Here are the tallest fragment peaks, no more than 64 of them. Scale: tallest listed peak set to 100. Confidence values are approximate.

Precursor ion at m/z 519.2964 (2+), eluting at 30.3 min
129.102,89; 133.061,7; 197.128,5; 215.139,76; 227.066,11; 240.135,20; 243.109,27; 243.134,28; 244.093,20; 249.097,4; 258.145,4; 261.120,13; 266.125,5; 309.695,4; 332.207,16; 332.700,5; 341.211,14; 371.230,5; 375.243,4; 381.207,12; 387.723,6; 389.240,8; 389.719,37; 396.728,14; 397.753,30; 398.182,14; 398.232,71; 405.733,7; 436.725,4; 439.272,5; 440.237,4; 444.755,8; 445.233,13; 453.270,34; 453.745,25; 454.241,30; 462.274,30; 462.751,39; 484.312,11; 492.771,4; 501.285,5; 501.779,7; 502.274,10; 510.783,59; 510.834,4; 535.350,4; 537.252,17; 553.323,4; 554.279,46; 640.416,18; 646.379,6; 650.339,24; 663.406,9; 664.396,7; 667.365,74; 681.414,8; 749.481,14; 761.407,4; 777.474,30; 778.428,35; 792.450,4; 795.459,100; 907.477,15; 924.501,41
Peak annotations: 133.061 [y1], 215.139 [a2], 240.135 [internal-EK-H2O], 243.109 [y2-H2O], 243.134 [b2], 244.093 [y2-NH3], 258.145 [internal-EK], 261.120 [y2], 266.125 [internal-HQ], 371.230 [b3], 389.240 [b6++], 389.719 [y6-NH3++], 398.182 [y3], 398.232 [y6++], 444.755 [b7-NH3++], 453.270 [b7++], 453.745 [y7-H2O++], 454.241 [y7-NH3++], 462.751 [y7++], 484.312 [b4], 510.783 [precursor-NH3++], 535.350 [internal-KIRH], 537.252 [y4-NH3], 554.279 [y4], 640.416 [b5], 650.339 [y5-NH3], 667.365 [y5], 749.481 [a6], 777.474 [b6], 778.428 [y6-NH3], 795.459 [y6], 907.477 [y7-NH3], 924.501 [y7]
Potential peptides:
1) LEKIRHQN, 99%
Modified residues: none
Bonds covered: 7 of 7
Neutral mass: 1036.578 Da
Order not fixed by the main ion series: none

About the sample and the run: enzyme=Asp-N. Instrument: Orbitrap Exploris 480; fragmentation: HCD.